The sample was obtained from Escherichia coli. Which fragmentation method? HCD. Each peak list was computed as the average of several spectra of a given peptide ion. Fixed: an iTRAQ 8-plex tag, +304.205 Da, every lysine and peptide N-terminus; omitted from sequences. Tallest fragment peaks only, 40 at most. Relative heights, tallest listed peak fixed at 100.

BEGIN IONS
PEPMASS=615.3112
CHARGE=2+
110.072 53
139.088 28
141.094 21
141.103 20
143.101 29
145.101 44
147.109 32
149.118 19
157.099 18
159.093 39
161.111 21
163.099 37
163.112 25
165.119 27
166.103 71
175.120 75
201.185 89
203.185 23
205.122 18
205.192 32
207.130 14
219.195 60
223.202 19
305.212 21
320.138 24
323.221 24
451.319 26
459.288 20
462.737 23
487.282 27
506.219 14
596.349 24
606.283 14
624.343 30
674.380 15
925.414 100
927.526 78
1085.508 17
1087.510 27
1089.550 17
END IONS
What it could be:
1) Q[Gln->pyro-Glu]AHWNMR, firm, 99%
Modified residues: cyclisation to pyroglutamate on Q1
Calculated monoisotopic mass: 1228.6078 Da
Protein: DNA protection during starvation protein (dps, P0ABT2)
Position in protein: 49-55
Taxon: Escherichia coli
Fragment assignments: 175.120 -> y1, 110.072 -> imm H, 159.093 -> imm W, 624.343 -> b3, 487.282 -> b2, 596.349 -> a3, 462.737 -> b5++, 305.212 -> tag ion, 459.288 -> a2, 606.283 -> y4